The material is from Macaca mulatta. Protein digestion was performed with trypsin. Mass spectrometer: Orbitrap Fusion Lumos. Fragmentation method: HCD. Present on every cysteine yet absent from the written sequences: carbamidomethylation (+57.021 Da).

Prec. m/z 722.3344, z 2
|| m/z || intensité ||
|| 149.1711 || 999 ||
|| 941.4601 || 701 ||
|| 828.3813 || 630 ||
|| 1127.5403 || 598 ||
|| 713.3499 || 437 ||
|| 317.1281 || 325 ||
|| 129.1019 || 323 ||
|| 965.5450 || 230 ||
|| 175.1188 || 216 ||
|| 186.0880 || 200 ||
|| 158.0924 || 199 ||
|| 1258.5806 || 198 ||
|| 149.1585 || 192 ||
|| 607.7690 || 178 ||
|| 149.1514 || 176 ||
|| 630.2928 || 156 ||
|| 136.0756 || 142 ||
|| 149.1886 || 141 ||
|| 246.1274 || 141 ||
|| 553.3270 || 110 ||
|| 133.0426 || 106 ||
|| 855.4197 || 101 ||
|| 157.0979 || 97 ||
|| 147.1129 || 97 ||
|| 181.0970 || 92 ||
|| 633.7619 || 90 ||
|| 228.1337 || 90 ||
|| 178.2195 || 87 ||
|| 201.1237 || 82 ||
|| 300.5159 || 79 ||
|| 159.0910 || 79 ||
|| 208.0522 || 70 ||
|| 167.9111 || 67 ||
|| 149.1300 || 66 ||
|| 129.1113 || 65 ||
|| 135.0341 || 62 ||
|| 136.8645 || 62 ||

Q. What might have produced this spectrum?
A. NAMWIDCGIHAR [99%]

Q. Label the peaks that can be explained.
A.
133.0426	immonium C(cam)
158.0924	a2
159.0910	immonium W
175.1188	y1
186.0880	b2
317.1281	b3
713.3499	y6
828.3813	y7
941.4601	y8
1127.5403	y9
1258.5806	y10

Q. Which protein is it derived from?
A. Carboxypeptidase B2 (EGK_09300, G7NK34), residues 172 to 183; number of other genes with the same peptide: 1.

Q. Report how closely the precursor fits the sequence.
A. The expected m/z is 722.3346, making the error -0.3 ppm.

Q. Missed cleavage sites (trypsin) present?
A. Zero missed sites.

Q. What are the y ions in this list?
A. y1, y6, y7, y8, y9 and y10.